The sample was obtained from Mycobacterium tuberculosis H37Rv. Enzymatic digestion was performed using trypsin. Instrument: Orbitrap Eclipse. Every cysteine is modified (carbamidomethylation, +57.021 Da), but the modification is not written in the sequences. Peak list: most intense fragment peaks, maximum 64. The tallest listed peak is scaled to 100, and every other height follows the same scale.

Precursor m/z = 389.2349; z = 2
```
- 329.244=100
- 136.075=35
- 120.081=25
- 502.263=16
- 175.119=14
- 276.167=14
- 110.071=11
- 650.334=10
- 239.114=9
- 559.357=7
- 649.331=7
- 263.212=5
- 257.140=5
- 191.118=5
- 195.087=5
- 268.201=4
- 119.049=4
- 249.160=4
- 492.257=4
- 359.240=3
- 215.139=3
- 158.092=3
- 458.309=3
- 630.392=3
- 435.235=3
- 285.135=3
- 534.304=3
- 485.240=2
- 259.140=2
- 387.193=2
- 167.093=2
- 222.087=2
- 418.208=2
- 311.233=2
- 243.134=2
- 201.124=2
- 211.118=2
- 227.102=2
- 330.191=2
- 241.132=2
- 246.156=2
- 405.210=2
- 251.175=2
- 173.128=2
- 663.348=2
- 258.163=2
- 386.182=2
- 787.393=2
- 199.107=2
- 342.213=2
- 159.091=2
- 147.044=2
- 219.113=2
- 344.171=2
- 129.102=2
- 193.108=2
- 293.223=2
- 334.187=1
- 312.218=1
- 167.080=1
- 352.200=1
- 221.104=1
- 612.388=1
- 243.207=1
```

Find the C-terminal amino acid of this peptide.
R, that is, arginine.

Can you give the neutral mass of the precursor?
776.455 Da, the result of (m/z minus 1.00728) times 2.

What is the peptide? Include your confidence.
* FATVIAR - 0.99

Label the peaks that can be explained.
120.081: immonium F
175.119: y1
559.357: y5
191.118: a2
359.240: y3
158.092: y1-NH3
458.309: y4
630.392: y6
246.156: y2
342.213: y3-NH3
219.113: b2
612.388: y6-H2O

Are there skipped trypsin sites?
There are none.

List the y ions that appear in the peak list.
y1, y2, y3, y4, y5 and y6.

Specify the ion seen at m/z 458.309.
m/z 458.309 is identified as y4, representing the last 4 residues (VIAR), charge 1+.

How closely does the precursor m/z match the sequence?
The calculated m/z comes out at 389.2345, for an error of +1.0 ppm.